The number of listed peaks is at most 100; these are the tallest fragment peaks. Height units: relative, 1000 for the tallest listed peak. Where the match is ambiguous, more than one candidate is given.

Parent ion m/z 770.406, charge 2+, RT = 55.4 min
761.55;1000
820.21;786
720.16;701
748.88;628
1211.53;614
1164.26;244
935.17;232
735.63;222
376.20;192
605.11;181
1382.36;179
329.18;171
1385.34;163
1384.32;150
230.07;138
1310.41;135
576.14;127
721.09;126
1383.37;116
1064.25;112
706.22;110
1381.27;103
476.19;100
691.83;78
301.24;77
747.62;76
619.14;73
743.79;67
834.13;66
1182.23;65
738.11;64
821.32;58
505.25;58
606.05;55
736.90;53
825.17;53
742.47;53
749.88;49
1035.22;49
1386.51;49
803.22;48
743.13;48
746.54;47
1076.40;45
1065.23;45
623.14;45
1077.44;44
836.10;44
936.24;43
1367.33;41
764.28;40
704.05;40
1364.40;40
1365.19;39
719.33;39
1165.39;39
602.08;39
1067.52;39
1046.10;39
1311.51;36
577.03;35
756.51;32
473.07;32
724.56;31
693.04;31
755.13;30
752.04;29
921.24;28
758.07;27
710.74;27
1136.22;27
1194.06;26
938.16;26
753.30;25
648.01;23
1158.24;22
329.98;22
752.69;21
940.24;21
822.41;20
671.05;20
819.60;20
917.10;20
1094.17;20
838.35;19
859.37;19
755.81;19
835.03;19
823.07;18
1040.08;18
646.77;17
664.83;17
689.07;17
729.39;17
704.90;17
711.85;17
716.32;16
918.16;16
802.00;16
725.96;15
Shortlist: {"(+229.16)-VFEDNSNEK(+229.16)": "99%"}
Modifications: a TMT 6/10/11-plex tag on the N-terminus and a TMT 6/10/11-plex tag on K9 | Chemical formula: C61[13C]8H108N14[15N]2O23 | Calculated monoisotopic mass: 1538.7982 Da | Share of listed intensity explained: 55% | Bonds covered: 8 of 8 | Taxon: Mus musculus | Measured neutral mass: 1538.797 Da
Annotation:
precursor-H2O 2+ 761.55
y5 820.21
b4 720.16
y8 1211.53
b8 1164.26
y6 935.17
y1 376.20
b3 605.11
b1 329.18
b4 M+1 721.09
y7 1064.25
y4 706.22
b2 476.19
y3 619.14
b5 834.13
y5 M+1 821.32
y2 505.25
b7 1035.22
y5-NH3 803.22
y7 M+1 1065.23
y6 M+1 936.24
b8 M+1 1165.39
y3-NH3 602.08
b6 921.24
b5 M+1 835.03

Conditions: Taxon: Mus musculus. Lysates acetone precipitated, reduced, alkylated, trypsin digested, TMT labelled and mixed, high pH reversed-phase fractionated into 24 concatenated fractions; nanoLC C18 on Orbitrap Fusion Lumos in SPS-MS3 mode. The digest was prepared with trypsin. Fragmentation type: CID. Fragments were measured at unit resolution, so match them within 0.5 m/z.